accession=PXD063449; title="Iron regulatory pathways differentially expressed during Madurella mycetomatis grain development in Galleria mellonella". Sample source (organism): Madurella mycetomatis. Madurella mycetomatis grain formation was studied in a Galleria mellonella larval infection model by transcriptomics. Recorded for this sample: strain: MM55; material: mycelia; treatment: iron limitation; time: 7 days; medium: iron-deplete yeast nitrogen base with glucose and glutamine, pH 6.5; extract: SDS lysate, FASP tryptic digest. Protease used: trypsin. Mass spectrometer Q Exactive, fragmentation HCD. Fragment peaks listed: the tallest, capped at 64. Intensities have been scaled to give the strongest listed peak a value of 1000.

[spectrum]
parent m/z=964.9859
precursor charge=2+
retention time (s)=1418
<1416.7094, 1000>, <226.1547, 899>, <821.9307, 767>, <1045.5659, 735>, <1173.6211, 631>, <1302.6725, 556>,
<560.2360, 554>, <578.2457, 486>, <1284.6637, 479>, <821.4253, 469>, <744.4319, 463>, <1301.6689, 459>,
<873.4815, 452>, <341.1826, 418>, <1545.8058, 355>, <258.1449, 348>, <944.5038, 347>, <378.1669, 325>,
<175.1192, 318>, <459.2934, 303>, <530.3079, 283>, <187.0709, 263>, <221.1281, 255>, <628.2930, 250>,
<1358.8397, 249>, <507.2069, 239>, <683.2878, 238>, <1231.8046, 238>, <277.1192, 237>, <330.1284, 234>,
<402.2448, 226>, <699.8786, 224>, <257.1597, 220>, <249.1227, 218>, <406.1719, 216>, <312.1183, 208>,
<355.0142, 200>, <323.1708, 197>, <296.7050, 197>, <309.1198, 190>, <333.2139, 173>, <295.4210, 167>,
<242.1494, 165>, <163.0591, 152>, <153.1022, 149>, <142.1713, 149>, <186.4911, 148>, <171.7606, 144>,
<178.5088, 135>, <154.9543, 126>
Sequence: ADTPKDQQTAETIQNIR (99%)
Molecular formula: C79H133N25O31
Theoretical neutral mass: 1927.9599 Da
Cleavages seen: 12 of 16
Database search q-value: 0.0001
From protein: 60S ribosomal protein L13 (MMYC01_210216, A0A175VQB2)
Location: 135-151
Protein's organism: Madurella mycetomatis
Measured neutral mass: 1927.957 Da
Residues the ladder does not order: A1-D2, P4-K5, T12-I13, N15-I16
Labelled peaks:
175.1192 y1
402.2448 y3
530.3079 y4
744.4319 y6
873.4815 y7
944.5038 y8
1045.5659 y9
1173.6211 y10
1301.6689 y11
1416.7094 y12
821.4253 y14++
187.0709 b2
628.2930 b6
1284.6637 y11-NH3
341.1826 internal PKD
821.9307 y14++ 13C
1302.6725 y11 13C